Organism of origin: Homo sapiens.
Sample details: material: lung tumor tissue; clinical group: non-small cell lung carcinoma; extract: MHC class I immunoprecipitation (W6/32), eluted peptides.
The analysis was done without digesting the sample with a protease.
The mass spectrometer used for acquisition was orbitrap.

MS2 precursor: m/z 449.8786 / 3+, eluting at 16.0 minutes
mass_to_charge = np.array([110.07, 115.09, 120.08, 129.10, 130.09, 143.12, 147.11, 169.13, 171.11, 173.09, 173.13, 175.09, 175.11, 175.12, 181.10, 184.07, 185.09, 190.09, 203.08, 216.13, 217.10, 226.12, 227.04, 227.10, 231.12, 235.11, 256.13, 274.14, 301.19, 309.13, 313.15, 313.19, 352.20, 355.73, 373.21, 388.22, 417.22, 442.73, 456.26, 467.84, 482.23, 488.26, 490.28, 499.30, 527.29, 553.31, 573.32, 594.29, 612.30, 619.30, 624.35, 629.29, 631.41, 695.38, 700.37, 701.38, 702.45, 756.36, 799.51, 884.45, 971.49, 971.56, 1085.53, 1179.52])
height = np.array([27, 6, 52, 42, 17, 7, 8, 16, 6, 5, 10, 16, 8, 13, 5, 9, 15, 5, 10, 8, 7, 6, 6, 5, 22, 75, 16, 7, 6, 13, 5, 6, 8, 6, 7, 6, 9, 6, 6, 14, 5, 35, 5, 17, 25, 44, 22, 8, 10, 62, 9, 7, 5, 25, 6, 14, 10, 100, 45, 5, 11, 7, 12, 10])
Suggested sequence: DFNSKHMANQR (0.99)
Formula: C55H86N20O18S | Theoretical neutral mass: 1346.6150 Da | Mass error: -0.7 ppm | Protein: Laminin subunit beta-2 (LAMB2, P55268) | Protein positions: 1378-1388 | Organism: Homo sapiens | Residues the ladder does not order: D1-F2, N9-Q10
Annotated peaks: 756.36 = y6, 235.11 = a2, 619.30 = y5, 120.08 = imm F, 488.26 = y4, 110.07 = imm H, 175.12 = y1, 1085.53 = y9, 971.49 = y8, 417.22 = y3, 442.73 = y7^2, 884.45 = y7
Likely co-fragmented peptide: TTAAPSPPR, 2+, precursor 449.24. Ions: 274.14 = b3, 456.26 = y4, 553.31 = y5, 624.35 = y6, 695.38 = y7